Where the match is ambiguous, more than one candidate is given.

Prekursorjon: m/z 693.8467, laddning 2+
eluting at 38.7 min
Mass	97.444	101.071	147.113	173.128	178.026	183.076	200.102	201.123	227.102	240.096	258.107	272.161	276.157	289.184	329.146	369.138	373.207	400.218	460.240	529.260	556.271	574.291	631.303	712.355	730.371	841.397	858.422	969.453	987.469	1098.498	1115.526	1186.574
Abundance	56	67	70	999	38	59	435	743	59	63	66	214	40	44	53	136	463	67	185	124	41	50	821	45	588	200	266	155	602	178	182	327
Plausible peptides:
#1 SLAQEQVGNSPEK - 99%
PTMs: none
Chemical formula: C57H95N17O23
Calculated monoisotopic mass: 1385.6787 Da
Intensity explained: 96%
Backbone bonds with an ion: 11 of 12
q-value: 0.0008
Termini: one end was not made by the enzyme
Stretches of unproven order: S1-L2
Peak annotations:
101.071 → Q immonium
147.113 → y1
173.128 → a2
200.102 → internal-AQ
201.123 → b2
227.102 → internal-PE
240.096 → internal-QE-H2O
258.107 → internal-QE
272.161 → b3
276.157 → y2
329.146 → internal-AQE
373.207 → y3
400.218 → b4
460.240 → y4
529.260 → b5
556.271 → y5-H2O
574.291 → y5
631.303 → y6
712.355 → y7-H2O
730.371 → y7
841.397 → y8-NH3
858.422 → y8
969.453 → y9-H2O
987.469 → y9
1098.498 → y10-NH3
1115.526 → y10
1186.574 → y11

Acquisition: The digesting enzyme was trypsin. Instrument = Q Exactive Plus.